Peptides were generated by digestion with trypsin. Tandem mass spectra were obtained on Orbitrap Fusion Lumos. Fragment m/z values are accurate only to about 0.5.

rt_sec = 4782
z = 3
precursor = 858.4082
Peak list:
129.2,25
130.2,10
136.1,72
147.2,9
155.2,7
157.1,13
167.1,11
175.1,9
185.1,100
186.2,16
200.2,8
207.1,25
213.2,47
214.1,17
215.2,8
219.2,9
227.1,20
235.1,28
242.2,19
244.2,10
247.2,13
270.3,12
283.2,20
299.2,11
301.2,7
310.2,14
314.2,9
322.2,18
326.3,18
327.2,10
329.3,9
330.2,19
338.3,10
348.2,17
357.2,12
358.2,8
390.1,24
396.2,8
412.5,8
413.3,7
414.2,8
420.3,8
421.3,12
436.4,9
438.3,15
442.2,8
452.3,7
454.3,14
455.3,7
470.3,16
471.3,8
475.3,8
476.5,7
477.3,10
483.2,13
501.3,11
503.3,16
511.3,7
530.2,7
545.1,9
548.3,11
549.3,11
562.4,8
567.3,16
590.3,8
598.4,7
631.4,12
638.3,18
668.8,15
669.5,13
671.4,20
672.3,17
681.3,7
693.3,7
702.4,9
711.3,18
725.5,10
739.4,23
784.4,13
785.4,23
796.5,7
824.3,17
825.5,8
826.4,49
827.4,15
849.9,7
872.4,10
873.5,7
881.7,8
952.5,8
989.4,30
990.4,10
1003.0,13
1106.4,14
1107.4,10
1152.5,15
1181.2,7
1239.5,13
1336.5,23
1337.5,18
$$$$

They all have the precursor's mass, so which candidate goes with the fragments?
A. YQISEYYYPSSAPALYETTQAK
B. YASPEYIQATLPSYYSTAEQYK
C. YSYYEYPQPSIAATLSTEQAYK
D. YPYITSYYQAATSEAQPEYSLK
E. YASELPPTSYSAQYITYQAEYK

Candidate B: YASPEYIQATLPSYYSTAEQYK.

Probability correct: 0.99
Explained peaks:
136.1,imm(Y)
147.2,y(1)+
207.1,a(2)+
235.1,b(2)+
310.2,y(2)+
322.2,b(3)+
420.3,y(3)-H2O+
438.3,y(3)+
530.2,b(5)-H2O+
548.3,b(5)+
567.3,y(4)+
638.3,y(5)+
668.8,y(11)++
693.3,b(6)-H2O+
702.4,b(13)-H2O++
711.3,b(6)+
725.5,y(12)++
739.4,y(6)+
824.3,b(7)+
825.5,b(7)+ 13C
826.4,y(7)+
827.4,y(7)+ 13C
952.5,b(8)+
989.4,y(8)+
990.4,y(8)+ 13C
1152.5,y(9)+
1239.5,y(10)+
1336.5,y(11)+
1337.5,y(11)+ 13C